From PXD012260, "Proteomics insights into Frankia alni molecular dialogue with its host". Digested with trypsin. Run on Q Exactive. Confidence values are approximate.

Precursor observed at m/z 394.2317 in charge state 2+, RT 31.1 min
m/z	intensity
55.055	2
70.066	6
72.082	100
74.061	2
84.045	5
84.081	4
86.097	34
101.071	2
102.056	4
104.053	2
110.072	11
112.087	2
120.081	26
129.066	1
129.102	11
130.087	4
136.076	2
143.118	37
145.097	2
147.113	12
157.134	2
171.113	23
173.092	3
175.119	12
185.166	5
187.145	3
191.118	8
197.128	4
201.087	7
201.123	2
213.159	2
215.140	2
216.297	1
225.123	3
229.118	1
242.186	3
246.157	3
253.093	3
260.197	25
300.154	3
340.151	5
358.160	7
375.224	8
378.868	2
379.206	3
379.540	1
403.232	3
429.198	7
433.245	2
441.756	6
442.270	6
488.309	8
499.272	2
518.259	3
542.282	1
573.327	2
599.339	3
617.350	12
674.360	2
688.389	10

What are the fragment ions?
147.113 → y1
260.197 → y2
375.224 → y3
488.309 → y4
617.350 → y5
688.389 → y6
171.113 → b2
300.154 → b3
129.102 → y1-H2O
130.087 → y1-NH3
242.186 → y2-H2O
599.339 → y5-H2O
143.118 → a2
173.092 → AE-CO internal
201.087 → AE internal
201.123 → LD-CO internal
229.118 → LD internal
340.151 → ELD-H2O internal
358.160 → ELD internal
429.198 → AELD internal
72.082 → imm V
84.045 → imm E-H2O
84.081 → imm K-NH3
86.097 → imm L/I
102.056 → imm E

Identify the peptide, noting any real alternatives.
VAELDLK
Confidence in the match: 99%
Alternative assignments: none close